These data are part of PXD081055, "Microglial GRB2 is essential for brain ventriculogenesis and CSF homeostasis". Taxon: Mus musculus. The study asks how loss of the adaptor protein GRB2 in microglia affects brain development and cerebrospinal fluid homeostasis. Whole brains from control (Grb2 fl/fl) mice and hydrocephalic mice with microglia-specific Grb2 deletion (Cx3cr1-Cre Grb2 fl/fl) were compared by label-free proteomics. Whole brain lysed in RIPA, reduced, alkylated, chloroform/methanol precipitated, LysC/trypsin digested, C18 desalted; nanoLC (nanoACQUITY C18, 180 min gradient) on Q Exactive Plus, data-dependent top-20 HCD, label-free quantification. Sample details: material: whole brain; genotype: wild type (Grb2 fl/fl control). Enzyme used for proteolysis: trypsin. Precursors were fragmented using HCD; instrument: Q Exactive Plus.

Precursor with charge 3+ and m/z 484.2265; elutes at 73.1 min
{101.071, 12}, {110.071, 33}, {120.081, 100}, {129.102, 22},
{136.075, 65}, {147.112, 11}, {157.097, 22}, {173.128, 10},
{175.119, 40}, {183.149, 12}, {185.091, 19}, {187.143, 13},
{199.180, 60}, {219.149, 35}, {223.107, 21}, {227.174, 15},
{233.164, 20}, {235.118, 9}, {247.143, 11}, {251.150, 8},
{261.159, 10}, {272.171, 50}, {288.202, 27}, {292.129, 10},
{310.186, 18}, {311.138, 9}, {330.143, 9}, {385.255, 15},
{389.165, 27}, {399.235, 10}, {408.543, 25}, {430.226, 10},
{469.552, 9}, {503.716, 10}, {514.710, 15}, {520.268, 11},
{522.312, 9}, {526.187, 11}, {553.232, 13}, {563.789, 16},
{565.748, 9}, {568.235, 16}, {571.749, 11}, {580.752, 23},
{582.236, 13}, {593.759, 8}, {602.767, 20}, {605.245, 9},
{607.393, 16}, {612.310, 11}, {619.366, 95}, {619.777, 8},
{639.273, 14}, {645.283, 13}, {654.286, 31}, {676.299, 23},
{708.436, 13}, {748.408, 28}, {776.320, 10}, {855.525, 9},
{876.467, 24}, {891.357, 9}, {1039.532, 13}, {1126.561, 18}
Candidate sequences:
  VFVGYNSTGAELR plus a calcium ion in place of two protons (+37.947 Da), site not determined	0.55
  something else	0.45
Measured neutral mass: 1449.658 Da
Assigned peaks:
mz,ion
120.081,immonium F
136.075,immonium Y
175.119,y1
219.149,a2
247.143,b2
288.202,y2
292.129,y5++
553.232,y10++
593.759,y11-H2O++
602.767,y11++
676.299,y12++